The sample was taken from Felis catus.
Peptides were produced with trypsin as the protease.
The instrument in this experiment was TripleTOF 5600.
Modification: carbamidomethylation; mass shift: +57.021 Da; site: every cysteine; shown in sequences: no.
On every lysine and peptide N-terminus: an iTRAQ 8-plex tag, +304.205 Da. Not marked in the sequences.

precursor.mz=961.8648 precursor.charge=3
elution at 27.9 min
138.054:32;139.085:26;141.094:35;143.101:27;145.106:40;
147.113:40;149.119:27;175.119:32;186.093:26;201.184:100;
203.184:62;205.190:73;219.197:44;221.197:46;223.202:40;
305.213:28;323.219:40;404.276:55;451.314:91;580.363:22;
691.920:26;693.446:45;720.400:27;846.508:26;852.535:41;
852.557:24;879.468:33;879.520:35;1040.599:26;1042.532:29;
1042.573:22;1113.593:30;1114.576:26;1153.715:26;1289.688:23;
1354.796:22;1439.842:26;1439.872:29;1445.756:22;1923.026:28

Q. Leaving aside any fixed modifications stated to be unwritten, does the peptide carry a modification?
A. No modifications to list.

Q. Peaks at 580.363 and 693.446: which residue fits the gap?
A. That is a gap of 113.083, so it matches leucine or isoleucine (L/I) (residue mass 113.084).

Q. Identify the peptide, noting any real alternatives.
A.
- KDTSITQGPSFAYGELEK	secure

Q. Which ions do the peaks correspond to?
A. 305.213 = intact tag; 451.314 = y1; 580.363 = y2; 691.920 = b7^2+; 693.446 = y3; 852.535 = b2; 879.520 = y5; 1042.573 = y6; 1113.593 = y7; 1153.715 = b5; 1439.842 = b8

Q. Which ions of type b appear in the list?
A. b2, b5, b7 and b8.

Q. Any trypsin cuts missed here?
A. 1 missed: after K1.